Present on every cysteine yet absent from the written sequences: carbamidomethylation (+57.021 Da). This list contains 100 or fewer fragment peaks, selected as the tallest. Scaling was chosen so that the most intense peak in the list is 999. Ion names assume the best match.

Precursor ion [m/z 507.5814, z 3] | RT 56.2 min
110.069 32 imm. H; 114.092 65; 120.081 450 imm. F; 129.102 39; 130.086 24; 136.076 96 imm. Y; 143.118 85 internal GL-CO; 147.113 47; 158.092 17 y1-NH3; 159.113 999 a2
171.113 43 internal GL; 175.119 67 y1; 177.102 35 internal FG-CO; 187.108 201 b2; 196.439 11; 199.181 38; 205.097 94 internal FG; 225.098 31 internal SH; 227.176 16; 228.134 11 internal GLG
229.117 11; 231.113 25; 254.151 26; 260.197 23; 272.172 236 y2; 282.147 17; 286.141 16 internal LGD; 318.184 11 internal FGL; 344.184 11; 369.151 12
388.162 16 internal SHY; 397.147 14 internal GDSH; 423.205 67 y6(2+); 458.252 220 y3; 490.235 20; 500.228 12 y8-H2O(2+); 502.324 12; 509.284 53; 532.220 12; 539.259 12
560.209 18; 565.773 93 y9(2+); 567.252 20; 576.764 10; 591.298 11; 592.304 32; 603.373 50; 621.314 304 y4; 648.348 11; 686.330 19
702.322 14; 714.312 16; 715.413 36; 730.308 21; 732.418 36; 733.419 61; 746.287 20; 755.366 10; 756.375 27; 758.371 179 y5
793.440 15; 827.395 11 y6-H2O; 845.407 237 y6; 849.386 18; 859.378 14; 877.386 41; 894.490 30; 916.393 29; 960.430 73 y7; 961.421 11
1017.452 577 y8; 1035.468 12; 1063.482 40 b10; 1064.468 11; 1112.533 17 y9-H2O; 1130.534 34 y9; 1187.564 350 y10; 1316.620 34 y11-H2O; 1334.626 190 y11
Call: SVFGLGDSHYWPR
Reliability: confident
Competing matches: none in contention
PTMs: none
Elemental formula: C71H97N19O19
Monoisotopic mass: 1519.7208 Da
Backbone bonds with an ion: 11 of 12
Source protein: Sulfite reductase [NADPH] subunit beta (SMACR_07163, A0A8S8ZTY8)
Location: 885-897
Taxon: Sordaria macrospora

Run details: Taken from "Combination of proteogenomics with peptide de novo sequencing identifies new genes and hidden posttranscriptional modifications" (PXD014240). This sample is of Sordaria macrospora origin. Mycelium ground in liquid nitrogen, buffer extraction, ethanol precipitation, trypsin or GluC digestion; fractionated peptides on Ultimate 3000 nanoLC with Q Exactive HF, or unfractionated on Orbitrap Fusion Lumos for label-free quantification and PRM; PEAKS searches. Sample details: strain: R19027 (wild type); genotype: wild type; genome: PRJNA391581; material: mycelium; time: 7 days; medium: BMM liquid medium; method: trypsin digestion, pH 8. Protein cleavage by trypsin.